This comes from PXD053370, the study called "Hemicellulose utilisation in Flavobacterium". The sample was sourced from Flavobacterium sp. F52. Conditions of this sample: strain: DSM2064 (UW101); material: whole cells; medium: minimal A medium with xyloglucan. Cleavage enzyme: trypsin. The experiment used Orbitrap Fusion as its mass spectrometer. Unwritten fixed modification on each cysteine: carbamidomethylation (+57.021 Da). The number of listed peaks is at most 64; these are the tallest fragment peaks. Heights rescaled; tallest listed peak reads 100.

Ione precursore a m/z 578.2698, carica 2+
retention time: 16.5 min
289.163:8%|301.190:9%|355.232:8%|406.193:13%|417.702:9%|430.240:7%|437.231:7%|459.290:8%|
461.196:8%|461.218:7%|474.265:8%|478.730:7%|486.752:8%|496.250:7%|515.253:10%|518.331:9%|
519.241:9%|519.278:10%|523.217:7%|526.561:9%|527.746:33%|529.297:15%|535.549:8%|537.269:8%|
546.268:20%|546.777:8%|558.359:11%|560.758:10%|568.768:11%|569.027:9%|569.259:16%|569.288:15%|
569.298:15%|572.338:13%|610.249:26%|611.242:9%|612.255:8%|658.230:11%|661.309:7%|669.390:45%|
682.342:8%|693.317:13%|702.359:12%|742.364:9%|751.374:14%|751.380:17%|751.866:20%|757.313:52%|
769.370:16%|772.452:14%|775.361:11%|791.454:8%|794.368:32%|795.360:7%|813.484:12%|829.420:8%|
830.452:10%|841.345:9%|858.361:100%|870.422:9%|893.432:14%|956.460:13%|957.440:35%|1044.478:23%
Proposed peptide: TPVTFSNM(+15.99)DK (prob. 99%)
Modified residues: oxidation on M8 | Formula: C49H78N12O18S | Precursor error: -2.4 ppm | Bond coverage: 6 of 9 | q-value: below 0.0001 | Precursor neutral mass: 1154.525 Da
What each peak is:
289.163:8% (?)|301.190:9% (?)|355.232:8% (?)|406.193:13% (?)|417.702:9% (?)|430.240:7% (?)|437.231:7% (?)|459.290:8% (?)|
461.196:8% (?)|461.218:7% (?)|474.265:8% (?)|478.730:7% (?)|486.752:8% (?)|496.250:7% (?)|515.253:10% (?)|518.331:9% (?)|
519.241:9% (y9-NH3++)|519.278:10% (?)|523.217:7% (y4)|526.561:9% (?)|527.746:33% (y9++)|529.297:15% (?)|535.549:8% (?)|537.269:8% (?)|
546.268:20% (precursor-CH4SO++)|546.777:8% (?)|558.359:11% (?)|560.758:10% (?)|568.768:11% (?)|569.027:9% (?)|569.259:16% (precursor-H2O++)|569.288:15% (?)|
569.298:15% (?)|572.338:13% (?)|610.249:26% (y5)|611.242:9% (?)|612.255:8% (?)|658.230:11% (?)|661.309:7% (?)|669.390:45% (?)|
682.342:8% (?)|693.317:13% (y6-CH4SO)|702.359:12% (?)|742.364:9% (?)|751.374:14% (?)|751.380:17% (?)|751.866:20% (?)|757.313:52% (y6)|
769.370:16% (?)|772.452:14% (?)|775.361:11% (?)|791.454:8% (?)|794.368:32% (y7-CH4SO)|795.360:7% (?)|813.484:12% (?)|829.420:8% (?)|
830.452:10% (?)|841.345:9% (y7-NH3)|858.361:100% (y7)|870.422:9% (?)|893.432:14% (y8-CH4SO)|956.460:13% (?)|957.440:35% (y8)|1044.478:23% (?)